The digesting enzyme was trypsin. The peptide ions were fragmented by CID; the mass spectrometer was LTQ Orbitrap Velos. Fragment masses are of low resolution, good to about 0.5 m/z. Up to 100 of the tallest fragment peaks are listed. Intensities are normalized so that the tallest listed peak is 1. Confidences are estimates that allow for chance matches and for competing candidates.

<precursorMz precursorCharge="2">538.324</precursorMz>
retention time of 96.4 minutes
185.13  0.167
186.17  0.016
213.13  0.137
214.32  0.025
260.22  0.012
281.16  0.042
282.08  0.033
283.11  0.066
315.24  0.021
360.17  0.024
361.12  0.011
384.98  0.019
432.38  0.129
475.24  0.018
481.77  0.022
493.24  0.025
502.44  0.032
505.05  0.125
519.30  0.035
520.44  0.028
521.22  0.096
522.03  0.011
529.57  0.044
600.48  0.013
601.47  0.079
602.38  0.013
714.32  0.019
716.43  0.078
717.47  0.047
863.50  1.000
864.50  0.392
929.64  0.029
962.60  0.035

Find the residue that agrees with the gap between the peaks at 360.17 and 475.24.
The gap equals 115.07 and corresponds to aspartate (D), which has a residue mass of 115.03.

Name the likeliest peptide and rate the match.
LVFDVELLK 0.99

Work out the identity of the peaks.
y7: 863.50
y7 iso1: 864.50
a2: 185.13
b2: 213.13
y7++: 432.38
y5: 601.47
y6: 716.43
y6 iso1: 717.47
prec-H2O++: 529.57
y8: 962.60
y4: 502.44
b8: 929.64
b3: 360.17
y8++: 481.77
b4: 475.24
y5 iso1: 602.38
y2: 260.22

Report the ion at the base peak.
mz=863.50; ion=y7; description=the last 7 residues (FDVELLK), charge 1+